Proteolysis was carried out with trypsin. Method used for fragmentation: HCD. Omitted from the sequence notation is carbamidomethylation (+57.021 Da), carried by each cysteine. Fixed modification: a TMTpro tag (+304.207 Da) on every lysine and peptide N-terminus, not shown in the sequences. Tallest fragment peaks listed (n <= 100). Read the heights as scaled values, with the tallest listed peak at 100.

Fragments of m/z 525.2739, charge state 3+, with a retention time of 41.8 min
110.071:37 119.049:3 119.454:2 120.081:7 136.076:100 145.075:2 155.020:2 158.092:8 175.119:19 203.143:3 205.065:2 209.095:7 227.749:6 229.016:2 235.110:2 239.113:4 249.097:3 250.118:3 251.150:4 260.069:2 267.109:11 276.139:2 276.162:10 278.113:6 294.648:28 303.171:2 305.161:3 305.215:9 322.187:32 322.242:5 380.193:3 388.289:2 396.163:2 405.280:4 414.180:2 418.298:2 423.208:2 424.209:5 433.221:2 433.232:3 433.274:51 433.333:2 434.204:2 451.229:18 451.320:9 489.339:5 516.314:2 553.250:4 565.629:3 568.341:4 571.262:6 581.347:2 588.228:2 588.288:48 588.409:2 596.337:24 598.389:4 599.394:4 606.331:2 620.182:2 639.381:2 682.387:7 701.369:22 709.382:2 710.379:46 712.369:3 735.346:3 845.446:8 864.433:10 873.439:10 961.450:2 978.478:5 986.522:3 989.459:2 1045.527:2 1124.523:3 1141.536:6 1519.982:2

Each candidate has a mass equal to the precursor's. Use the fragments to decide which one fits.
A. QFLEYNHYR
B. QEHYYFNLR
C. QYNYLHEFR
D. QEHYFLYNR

Answer: C
The b and y ions that match come to 3 for A, 4 for B, 14 for C and 4 for D.

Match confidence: high, 99%
What each peak is: Imm-H = 110.071, Imm-F = 120.081, Imm-Y = 136.076, y1-NH3 = 158.092, y1 = 175.119, internal-HE-CO = 239.113, internal-HE-H2O = 249.097, internal-YN-CO = 250.118, internal-LH = 251.150, internal-HE = 267.109, internal-YN = 278.113, y4 2+ = 294.648, y2-NH3 = 305.161, tag ion = 305.215, y2 = 322.187, internal-LHE = 380.193, internal-HEF-H2O = 396.163, a1 = 405.280, internal-HEF = 414.180, y6-NH3 2+ = 424.209, y3-H2O = 433.221, b1 = 433.274, y3-NH3 = 434.204, y3 = 451.229, a2 = 568.341, y4-NH3 = 571.262, y4 = 588.288, b2 = 596.337, a3 = 682.387, y5 = 701.369, b3 = 710.379, a4 = 845.446, y6 = 864.433, b4 = 873.439, y7-NH3 = 961.450, y7 = 978.478, b5 = 986.522, y8-NH3 = 1124.523, y8 = 1141.536